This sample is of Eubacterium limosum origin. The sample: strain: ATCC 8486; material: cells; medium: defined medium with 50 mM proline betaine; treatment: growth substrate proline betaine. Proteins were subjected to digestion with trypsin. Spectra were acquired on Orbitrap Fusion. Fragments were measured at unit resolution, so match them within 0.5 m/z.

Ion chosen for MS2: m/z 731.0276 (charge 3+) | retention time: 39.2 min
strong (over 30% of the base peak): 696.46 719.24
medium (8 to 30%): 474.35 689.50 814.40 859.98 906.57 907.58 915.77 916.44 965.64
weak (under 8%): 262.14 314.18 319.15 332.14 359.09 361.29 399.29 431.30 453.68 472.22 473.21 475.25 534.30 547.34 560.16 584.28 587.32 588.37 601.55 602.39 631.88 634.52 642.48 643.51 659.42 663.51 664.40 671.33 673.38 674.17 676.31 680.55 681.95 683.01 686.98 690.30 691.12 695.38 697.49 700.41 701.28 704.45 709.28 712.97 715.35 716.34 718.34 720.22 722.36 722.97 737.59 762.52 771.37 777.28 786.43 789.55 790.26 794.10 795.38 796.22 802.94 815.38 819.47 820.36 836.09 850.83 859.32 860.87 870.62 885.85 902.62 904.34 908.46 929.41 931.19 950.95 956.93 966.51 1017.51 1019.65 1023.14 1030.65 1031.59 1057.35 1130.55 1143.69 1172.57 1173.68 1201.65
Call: IDDEELVDQDLSTMLLVDK - very high
Modified residues: none
Elemental formula: C93H155N21O37S
Calculated monoisotopic mass: 2190.0613 Da
Mass error: -0.2 ppm
Explained intensity: 29%
Bond coverage: 10 of 18
Observed mass: 2190.061 Da
Annotated peaks:
262.14: y2+
361.29: y3+
474.35: y4+
475.25: y4+ iso1
602.39: b5+
643.51: b11++
686.98: b12++
689.50: y12++
715.35: b6+
716.34: b6+ iso1
795.38: y14++
802.94: b14++
814.40: b7+
815.38: b7+ iso1
819.47: y7+
820.36: y7+ iso1
906.57: y8+
907.58: y8+ iso1
916.44: b16++
965.64: b17++
1172.57: b10+
1173.68: b10+ iso1